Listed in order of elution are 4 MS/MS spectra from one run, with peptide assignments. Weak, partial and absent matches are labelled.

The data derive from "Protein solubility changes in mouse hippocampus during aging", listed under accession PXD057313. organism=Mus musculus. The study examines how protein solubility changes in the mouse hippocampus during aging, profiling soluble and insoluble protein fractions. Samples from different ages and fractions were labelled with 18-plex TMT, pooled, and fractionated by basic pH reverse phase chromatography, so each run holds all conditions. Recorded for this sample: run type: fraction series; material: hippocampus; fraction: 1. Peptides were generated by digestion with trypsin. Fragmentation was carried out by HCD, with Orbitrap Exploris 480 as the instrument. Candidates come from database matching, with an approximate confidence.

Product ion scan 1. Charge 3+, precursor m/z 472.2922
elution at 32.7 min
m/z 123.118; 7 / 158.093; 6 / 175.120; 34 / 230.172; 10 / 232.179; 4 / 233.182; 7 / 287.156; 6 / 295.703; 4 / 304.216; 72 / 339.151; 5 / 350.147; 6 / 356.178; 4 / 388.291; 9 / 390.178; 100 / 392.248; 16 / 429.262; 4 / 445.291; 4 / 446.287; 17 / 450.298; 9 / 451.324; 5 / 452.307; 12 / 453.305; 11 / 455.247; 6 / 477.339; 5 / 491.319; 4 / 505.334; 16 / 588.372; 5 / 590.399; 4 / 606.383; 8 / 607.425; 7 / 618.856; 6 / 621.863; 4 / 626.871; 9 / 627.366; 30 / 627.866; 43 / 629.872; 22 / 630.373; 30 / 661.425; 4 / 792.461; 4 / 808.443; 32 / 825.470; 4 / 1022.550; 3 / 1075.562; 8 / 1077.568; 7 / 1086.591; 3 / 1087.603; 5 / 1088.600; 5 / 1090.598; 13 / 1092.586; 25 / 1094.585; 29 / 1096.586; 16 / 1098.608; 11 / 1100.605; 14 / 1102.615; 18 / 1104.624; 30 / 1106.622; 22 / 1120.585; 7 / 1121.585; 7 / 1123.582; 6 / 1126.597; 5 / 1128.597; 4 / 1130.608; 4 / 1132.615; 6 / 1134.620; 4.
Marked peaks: y1-NH3 (158.09), y1 (175.12), y2-NH3²⁺ (295.70), y2²⁺ (304.22), b1 (392.25), a2 (477.34), b2 (505.33), b3-H2O (588.37), y2-NH3 (590.40), b3 (606.38), y2 (607.43), y4-NH3 (792.46), b5 (808.44)
Top candidate: [+304.2071]-SLTSDK[+304.2071]R 55%

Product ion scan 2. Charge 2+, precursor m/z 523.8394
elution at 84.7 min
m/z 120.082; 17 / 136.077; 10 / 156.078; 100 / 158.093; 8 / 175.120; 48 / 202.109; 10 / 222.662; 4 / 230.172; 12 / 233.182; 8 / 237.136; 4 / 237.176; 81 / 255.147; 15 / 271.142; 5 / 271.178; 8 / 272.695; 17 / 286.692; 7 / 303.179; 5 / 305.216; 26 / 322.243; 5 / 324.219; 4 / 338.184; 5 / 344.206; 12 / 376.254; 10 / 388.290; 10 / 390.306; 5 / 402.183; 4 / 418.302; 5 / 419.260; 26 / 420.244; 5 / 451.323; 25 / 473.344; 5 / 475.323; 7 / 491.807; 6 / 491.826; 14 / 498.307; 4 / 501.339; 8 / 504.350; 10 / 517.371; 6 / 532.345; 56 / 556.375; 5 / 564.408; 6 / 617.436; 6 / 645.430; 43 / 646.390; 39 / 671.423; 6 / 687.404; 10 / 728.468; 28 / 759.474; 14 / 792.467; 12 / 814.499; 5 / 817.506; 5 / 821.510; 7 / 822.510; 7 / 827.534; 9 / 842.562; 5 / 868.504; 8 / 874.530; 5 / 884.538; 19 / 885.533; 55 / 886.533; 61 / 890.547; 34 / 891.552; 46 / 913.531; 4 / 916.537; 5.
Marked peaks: y1-NH3 (158.09), y1 (175.12), y2-NH3 (271.18), whole tag (305.22), b1 (376.25), b2 (475.32), y4-NH3 (498.31), a3 (504.35), b3 (532.35), b4 (646.39), y6 (671.42), b5 (759.47)
Top candidate: [+304.2071]-AVGNILR 80%

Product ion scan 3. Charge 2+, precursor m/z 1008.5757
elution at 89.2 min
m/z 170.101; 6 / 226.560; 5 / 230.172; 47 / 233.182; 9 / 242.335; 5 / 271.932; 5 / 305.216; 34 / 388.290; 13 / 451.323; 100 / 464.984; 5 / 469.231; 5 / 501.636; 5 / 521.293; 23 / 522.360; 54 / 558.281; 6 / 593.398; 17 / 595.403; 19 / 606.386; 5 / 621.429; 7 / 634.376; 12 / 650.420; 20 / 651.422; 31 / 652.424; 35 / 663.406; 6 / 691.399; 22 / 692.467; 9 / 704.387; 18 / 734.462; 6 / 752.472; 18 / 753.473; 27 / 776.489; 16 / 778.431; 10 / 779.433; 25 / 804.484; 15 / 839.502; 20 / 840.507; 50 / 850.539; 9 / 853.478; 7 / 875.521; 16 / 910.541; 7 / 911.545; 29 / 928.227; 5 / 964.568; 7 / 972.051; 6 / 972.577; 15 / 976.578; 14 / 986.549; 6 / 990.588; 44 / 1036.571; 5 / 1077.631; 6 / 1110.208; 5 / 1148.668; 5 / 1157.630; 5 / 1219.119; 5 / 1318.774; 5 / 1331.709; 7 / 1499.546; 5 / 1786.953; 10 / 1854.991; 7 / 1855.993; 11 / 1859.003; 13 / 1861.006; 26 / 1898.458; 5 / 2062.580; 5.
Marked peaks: whole tag (305.22), y1 (451.32), b2 (521.29), y2 (522.36), a3 (606.39), y3 (621.43), b3 (634.38), a4 (663.41), b4 (691.40), y4 (692.47), y5-NH3 (776.49), b5 (804.48), y6 (850.54), b6 (875.52), y8-H2O (976.58), y9-CH4SO (1077.63), y10-CH4SO (1148.67), y12-CH4SO (1318.77)
Top candidate: [+304.2071]-SEIGIAM[+15.9949]GSGTAVAK[+304.2071] 99%

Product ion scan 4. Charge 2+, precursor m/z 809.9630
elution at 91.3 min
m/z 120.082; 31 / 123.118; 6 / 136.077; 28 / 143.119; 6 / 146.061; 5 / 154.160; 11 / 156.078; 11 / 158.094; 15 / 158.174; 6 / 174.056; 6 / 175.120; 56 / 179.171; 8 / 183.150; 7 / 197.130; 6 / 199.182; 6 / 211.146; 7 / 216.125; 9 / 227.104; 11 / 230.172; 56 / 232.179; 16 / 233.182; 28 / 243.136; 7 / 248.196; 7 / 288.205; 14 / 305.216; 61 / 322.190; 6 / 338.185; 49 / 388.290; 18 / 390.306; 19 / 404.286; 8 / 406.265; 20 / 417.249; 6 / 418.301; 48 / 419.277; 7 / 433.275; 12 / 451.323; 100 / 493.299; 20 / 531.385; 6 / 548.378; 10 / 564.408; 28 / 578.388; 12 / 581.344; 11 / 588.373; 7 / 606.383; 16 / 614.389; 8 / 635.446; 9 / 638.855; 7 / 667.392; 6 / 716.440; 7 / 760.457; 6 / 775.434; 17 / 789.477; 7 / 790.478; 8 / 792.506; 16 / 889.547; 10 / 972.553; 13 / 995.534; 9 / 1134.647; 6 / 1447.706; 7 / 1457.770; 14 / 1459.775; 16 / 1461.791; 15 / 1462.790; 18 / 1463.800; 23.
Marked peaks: y1-NH3 (158.09), y1 (175.12), whole tag (305.22), b4 (760.46), y8 (972.55)
Top candidate: [+304.2071]-NLDLLSQLNER 40%